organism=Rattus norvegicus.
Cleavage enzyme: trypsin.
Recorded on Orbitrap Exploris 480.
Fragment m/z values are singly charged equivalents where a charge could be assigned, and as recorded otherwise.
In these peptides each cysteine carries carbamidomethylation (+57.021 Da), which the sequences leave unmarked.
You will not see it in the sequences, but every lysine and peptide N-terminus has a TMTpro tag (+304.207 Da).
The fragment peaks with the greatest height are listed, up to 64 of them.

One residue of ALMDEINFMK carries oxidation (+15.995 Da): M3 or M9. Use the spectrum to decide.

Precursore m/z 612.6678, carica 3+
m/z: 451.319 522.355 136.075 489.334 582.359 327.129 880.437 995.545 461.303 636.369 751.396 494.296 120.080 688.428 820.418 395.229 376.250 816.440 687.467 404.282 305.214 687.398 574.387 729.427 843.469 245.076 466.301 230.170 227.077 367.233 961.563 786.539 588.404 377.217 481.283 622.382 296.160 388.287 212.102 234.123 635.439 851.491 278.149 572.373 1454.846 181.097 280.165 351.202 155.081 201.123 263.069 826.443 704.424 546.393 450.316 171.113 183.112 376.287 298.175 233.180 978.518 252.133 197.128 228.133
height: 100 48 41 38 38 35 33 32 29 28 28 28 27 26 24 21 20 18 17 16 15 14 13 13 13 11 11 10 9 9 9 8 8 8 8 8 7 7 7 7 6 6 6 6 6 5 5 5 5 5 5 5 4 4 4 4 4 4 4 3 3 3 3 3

It is on M3, making the peptide ALM[Oxidation]DEINFMK. There is a fit between y2 at 582.359, b3 at 636.369 and b5 at 880.437 and M3, and none between y2 at 582.359, b3 at 636.369 and b5 at 880.437 and M9.

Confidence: high, 99%
What each peak is: [(451.319, "y1"), (489.334, "b2"), (582.359, "y2"), (880.437, "b5"), (636.369, "b3"), (751.396, "b4"), (120.080, "imm F"), (376.250, "b1"), (816.440, "b5-64"), (305.214, "tag ion"), (687.398, "b4-64"), (729.427, "y3"), (843.469, "y4"), (572.373, "b3-64"), (826.443, "y4-17")]